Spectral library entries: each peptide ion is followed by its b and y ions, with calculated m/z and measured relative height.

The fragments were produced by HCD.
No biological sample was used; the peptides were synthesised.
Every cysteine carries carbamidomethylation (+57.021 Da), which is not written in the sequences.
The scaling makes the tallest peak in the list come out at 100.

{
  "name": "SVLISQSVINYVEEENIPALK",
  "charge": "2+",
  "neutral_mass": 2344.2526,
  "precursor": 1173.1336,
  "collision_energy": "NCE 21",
  "data": [[147.11, 2, "y1"], [187.11, 2, "b2"], [260.20, 4, "y2"], [300.19, 13, "b3"], [331.23, 2, "y3"], [413.28, 9, "b4"], [428.29, 100, "y4"], [500.31, 4, "b5"], [541.37, 5, "y5"], [628.37, 5, "b6"], [655.41, 6, "y6"], [715.40, 6, "b7"], [784.46, 5, "y7"], [814.47, 7, "b8"], [913.50, 6, "y8"], [923.48, 1, "y16++"], [927.55, 9, "b9"], [967.00, 4, "y17++"], [1023.54, 4, "y18++"], [1041.59, 3, "b10"], [1042.54, 15, "y9"], [1080.08, 3, "y19++"], [1141.61, 12, "y10"], [1204.66, 7, "b11"], [1303.73, 4, "b12"], [1304.67, 11, "y11"], [1418.72, 21, "y12"], [1432.77, 2, "b13"], [1531.80, 18, "y13"], [1561.81, 1, "b14"], [1630.87, 4, "y14"], [1690.85, 1, "b15"], [1717.90, 6, "y15"], [1804.90, 1, "b16"], [1845.96, 1, "y16"], [1917.98, 9, "b17"]]
}

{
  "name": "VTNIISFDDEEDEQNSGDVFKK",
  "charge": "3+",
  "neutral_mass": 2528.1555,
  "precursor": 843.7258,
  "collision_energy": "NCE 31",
  "data": [[147.11, 33, "y1"], [201.12, 43, "b2"], [275.21, 12, "y2"], [315.17, 100, "b3"], [422.28, 39, "y3"], [428.25, 39, "b4"], [521.34, 38, "y4"], [780.43, 31, "y7"], [877.87, 11, "y15++"], [894.47, 30, "y8"], [994.92, 70, "y17++"], [1022.53, 13, "y9"], [1051.46, 45, "y18++"], [1151.57, 28, "y10"], [1266.60, 32, "y11"], [1395.64, 27, "y12"], [1988.84, 11, "y17"]]
}

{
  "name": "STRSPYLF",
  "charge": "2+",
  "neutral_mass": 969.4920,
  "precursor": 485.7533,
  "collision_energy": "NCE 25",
  "data": [[166.09, 90, "y1"], [189.09, 1, "b2"], [265.14, 3, "b5++"], [279.17, 29, "y2"], [345.19, 2, "b3"], [346.67, 13, "b6++"], [403.21, 29, "b7++"], [432.22, 3, "b4"], [442.23, 1, "y3"], [442.24, 1, "y7++"], [529.27, 1, "b5"], [539.29, 1, "y4"], [626.32, 1, "y5"], [692.34, 100, "b6"], [782.42, 2, "y6"], [805.42, 97, "b7"], [883.47, 1, "y7"]]
}

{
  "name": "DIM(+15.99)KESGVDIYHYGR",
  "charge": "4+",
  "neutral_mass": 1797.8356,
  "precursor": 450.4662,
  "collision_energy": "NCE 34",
  "data": [[175.12, 43, "y1"], [229.12, 33, "b2"], [232.14, 30, "y2"], [266.63, 75, "y4++"], [341.51, 2, "y8+++"], [348.17, 58, "y5++"], [376.15, 9, "b3"], [395.20, 95, "y3"], [404.71, 34, "y6++"], [462.22, 68, "y7++"], [468.89, 3, "b12+++"], [475.24, 8, "y12+++"], [504.25, 2, "b4"], [511.76, 12, "y8++"], [524.25, 27, "y13+++"], [532.26, 100, "y4"], [540.27, 20, "y9++"], [583.78, 24, "y10++"], [633.29, 4, "b5"], [648.30, 15, "y11++"], [695.33, 69, "y5"], [712.35, 6, "y12++"], [777.34, 3, "b7"], [808.41, 12, "y6"], [876.41, 3, "b8"], [923.44, 19, "y7"], [1166.56, 1, "y10"]]
}

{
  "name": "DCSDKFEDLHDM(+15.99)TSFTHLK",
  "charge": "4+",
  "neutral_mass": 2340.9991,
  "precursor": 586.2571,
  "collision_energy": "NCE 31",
  "data": [[147.11, 29, "y1"], [249.66, 4, "y4++"], [260.20, 24, "y2"], [276.06, 52, "b2"], [323.19, 9, "y5++"], [363.10, 5, "b3"], [397.26, 19, "y3"], [449.22, 15, "y11+++"], [478.12, 8, "b4"], [498.30, 41, "y4"], [503.86, 9, "b12+++"], [548.26, 11, "y9++"], [616.79, 26, "y10++"], [622.30, 29, "y15+++"], [624.25, 6, "b10++"], [645.37, 52, "y5"], [660.64, 11, "y16+++"], [673.33, 38, "y11++"], [689.65, 100, "y17+++"], [730.85, 27, "y12++"], [732.40, 25, "y6"], [743.00, 15, "y18+++"], [795.37, 23, "y13++"], [833.45, 9, "y7"], [868.90, 33, "y14++"], [980.49, 8, "y8"], [997.36, 10, "b8"], [1095.51, 7, "y9"]]
}

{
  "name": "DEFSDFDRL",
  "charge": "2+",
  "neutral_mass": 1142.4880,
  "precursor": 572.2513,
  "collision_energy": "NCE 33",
  "data": [[132.10, 15, "y1"], [245.08, 67, "b2"], [288.20, 16, "y2"], [392.15, 5, "b3"], [550.30, 38, "y4"], [665.33, 39, "y5"], [752.36, 100, "y6"], [899.43, 64, "y7"]]
}

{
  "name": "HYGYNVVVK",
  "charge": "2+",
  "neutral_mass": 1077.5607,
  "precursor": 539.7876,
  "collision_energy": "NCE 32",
  "data": [[147.11, 86, "y1"], [246.18, 76, "y2"], [301.13, 100, "b2"], [318.13, 12, "b5++"], [345.25, 20, "y3"], [358.15, 6, "b3"], [367.67, 20, "b6++"], [417.20, 12, "b7++"], [444.32, 5, "y4"], [521.21, 8, "b4"], [558.36, 7, "y5"], [635.26, 48, "b5"], [721.42, 4, "y6"], [734.33, 95, "b6"], [778.45, 89, "y7"], [833.39, 65, "b7"], [932.46, 15, "b8"], [941.51, 70, "y8"]]
}